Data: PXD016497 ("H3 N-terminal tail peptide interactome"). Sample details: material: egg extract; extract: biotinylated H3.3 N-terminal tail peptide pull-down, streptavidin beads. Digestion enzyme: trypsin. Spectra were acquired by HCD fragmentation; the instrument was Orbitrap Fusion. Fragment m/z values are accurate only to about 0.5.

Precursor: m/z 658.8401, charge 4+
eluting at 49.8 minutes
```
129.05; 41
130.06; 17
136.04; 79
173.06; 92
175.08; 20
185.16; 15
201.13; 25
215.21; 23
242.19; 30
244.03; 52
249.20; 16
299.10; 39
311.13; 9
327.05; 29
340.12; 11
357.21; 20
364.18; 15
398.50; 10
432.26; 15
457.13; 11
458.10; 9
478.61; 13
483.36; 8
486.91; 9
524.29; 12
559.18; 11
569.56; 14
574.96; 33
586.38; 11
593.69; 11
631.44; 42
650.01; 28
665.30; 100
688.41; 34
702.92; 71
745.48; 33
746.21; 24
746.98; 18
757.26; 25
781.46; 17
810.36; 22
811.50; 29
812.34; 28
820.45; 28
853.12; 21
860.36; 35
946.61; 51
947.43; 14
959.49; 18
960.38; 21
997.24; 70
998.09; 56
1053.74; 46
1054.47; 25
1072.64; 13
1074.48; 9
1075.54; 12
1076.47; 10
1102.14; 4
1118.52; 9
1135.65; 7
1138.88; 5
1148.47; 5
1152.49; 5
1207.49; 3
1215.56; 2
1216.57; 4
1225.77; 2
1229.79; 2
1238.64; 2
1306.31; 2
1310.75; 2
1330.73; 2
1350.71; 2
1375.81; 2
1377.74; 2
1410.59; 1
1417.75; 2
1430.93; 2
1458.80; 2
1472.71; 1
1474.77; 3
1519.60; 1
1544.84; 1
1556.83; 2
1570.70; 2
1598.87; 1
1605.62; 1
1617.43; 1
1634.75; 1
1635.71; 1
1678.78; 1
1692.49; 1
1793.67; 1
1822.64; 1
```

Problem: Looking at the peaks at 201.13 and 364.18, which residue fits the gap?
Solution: The observed gap, 163.05, agrees with the residue mass of tyrosine (Y), 163.06.

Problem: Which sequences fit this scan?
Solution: SIYYITGESKDQVANSAFVERVR
P(correct): 99%

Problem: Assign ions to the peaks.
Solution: 665.30 (y18(3+)), 173.06 (a2), 136.04 (imm. Y), 702.92 (y19(3+)), 997.24 (y18(2+)), 946.61 (y17(2+)), 1053.74 (y19(2+)), 631.44 (y17(3+)), 688.41 (y12(2+)), 574.96 (y10(2+)), 811.50 (y21(3+)), 820.45 (b22(3+)), 201.13 (b2), 757.26 (y20(3+)), 746.21 (y13(2+)), 810.36 (y14(2+)), 175.08 (y1), 364.18 (b3), 569.56 (y15(3+)), 559.18 (y4), 1148.47 (y10), 1102.14 (b20(2+)), 1216.57 (y21(2+)), 1207.49 (y21-18(2+)), 1375.81 (y12)